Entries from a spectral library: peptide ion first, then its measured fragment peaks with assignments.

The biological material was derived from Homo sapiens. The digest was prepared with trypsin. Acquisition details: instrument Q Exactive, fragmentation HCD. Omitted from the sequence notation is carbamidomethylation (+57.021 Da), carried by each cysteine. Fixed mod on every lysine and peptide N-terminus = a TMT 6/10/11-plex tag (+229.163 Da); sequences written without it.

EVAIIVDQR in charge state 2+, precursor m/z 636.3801
Mz:110.071; i:2
Mz:112.087; i:2; assignment:Imm-R-17
Mz:116.071; i:2
Mz:120.081; i:3
Mz:136.076; i:2
Mz:157.108; i:2; assignment:y1-18
Mz:158.093; i:3; assignment:y1-17
Mz:173.150; i:1
Mz:175.119; i:17; assignment:y1
Mz:176.160; i:2
Mz:178.184; i:5
Mz:178.191; i:13
Mz:187.071; i:1
Mz:188.160; i:2
Mz:199.108; i:3
Mz:226.119; i:2
Mz:227.103; i:6
Mz:230.170; i:21; assignment:tag ion
Mz:232.141; i:2
Mz:244.093; i:2; assignment:internal DQ
Mz:248.181; i:3
Mz:252.098; i:1
Mz:267.157; i:2
Mz:268.141; i:5
Mz:269.125; i:5
Mz:285.167; i:5; assignment:y2-18
Mz:286.151; i:13; assignment:y2-17
Mz:302.135; i:6
Mz:303.178; i:100; assignment:y2
Mz:331.219; i:8; assignment:a1
Mz:359.213; i:20; assignment:b1
Mz:376.276; i:4
Mz:384.152; i:2
Mz:397.281; i:2; assignment:internal VAII
Mz:401.179; i:2; assignment:y3-17
Mz:401.272; i:2
Mz:418.204; i:1; assignment:y3
Mz:430.287; i:5; assignment:a2
Mz:458.282; i:12; assignment:b2
Mz:501.324; i:2; assignment:a3
Mz:529.320; i:31; assignment:b3
Mz:579.331; i:2
Mz:614.409; i:3; assignment:a4
Mz:614.878; i:12
Mz:618.415; i:6
Mz:627.866; i:4; assignment:p-17(2+)
Mz:630.359; i:2; assignment:y5
Mz:642.405; i:37; assignment:b4
Mz:717.312; i:2
Mz:743.441; i:2; assignment:y6
Mz:755.488; i:18; assignment:b5
Mz:772.490; i:3
Mz:814.480; i:5; assignment:y7
Mz:854.557; i:5; assignment:b6
Mz:871.560; i:3
Mz:913.549; i:7; assignment:y8
Mz:969.585; i:22; assignment:b7
Mz:1042.590; i:3
Mz:1070.629; i:1
Mz:1096.603; i:3
Mz:1099.616; i:2
Mz:1113.629; i:20
Mz:1116.639; i:4
Mz:1117.635; i:10
Confidence in the match: 0.99